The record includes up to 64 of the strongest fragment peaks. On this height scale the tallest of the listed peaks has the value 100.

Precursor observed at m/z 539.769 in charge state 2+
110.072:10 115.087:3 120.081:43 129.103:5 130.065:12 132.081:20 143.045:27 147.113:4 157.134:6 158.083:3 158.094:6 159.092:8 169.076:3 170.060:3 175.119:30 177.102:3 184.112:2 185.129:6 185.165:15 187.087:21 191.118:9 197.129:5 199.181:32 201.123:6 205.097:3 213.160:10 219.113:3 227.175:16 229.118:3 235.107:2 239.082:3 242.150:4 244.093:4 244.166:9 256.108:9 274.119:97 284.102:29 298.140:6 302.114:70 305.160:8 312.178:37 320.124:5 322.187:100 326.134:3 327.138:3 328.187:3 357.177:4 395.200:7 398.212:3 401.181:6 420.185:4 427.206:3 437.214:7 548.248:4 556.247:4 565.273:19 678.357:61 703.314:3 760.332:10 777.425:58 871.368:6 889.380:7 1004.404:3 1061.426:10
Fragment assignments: 175.119 y1 +R | 322.187 y2 +F | 437.214 y3 +D | 565.273 y4 +Q | 678.357 y5 +L | 777.425 y6 +V | 302.114 b2 +DW | 401.181 b3 +V | 158.094 y1-NH3 | 305.160 y2-NH3 | 420.185 y3-NH3 | 548.248 y4-NH3 | 284.102 b2-H2O | 274.119 a2 | 185.165 int. VL-CO | 213.160 int. VL | 242.150 int. LQ | 244.093 int. QD | 357.177 int. LQD | 120.081 immonium F | 159.092 immonium W
Proposed sequence: DWVLQDFR
Probability: 0.99
Elemental formula: C50H71N13O14
Calculated mass: 1077.5243 Da
Bond coverage: 6 of 7
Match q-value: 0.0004
Neutral mass: 1077.523 Da
Stretches of unproven order: D1-W2

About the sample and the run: The study covers Spodoptera frugiperda and Trichoplusia ni. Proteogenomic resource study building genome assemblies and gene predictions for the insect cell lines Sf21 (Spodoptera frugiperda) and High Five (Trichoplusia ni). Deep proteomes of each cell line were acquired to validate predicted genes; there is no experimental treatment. Sample conditions: strain: Sf21; material: cells; extract: tryptic peptides, high pH reversed-phase prefractionated; method: MaxQuant Andromeda peak list, HCD FTMS. Peptides were produced with trypsin as the protease. The peak lists were processed by MaxQuant, which moves fragments of known charge to their 1+ m/z.